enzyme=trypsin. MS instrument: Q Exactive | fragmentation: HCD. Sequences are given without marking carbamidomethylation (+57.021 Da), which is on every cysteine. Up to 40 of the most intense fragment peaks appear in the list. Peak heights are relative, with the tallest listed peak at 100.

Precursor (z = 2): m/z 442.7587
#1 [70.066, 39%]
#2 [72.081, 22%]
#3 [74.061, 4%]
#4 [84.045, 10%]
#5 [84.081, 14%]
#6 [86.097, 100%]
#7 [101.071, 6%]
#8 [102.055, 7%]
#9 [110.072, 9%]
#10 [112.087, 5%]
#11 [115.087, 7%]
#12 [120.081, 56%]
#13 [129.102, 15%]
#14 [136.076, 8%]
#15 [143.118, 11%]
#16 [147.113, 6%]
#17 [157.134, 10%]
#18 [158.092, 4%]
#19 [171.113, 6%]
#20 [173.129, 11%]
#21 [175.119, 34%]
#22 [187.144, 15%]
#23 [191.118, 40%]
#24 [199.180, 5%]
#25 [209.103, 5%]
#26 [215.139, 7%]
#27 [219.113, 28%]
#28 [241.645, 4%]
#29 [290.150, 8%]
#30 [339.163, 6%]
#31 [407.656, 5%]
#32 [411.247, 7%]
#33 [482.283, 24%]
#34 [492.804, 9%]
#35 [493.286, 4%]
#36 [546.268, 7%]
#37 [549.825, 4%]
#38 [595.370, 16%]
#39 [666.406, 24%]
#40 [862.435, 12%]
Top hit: AFAIAHVR (98%)
Chemical formula: C41H65N13O9; Calculated mass: 883.5028 Da; Precursor mass error: +0.0 ppm; Observed mass: 883.503 Da
Ion assignments: 175.119 is y_1; 411.247 is y_3; 482.283 is y_4; 241.645 is y_4 2+; 595.370 is y_5; 666.406 is y_6; 219.113 is b_2; 290.150 is b_3; 158.092 is y_1-NH3; 191.118 is a_2; 209.103 is internal AH; 72.081 is Imm-V; 86.097 is Imm-L/I; 110.072 is Imm-H; 112.087 is Imm-R-NH3; 120.081 is Imm-F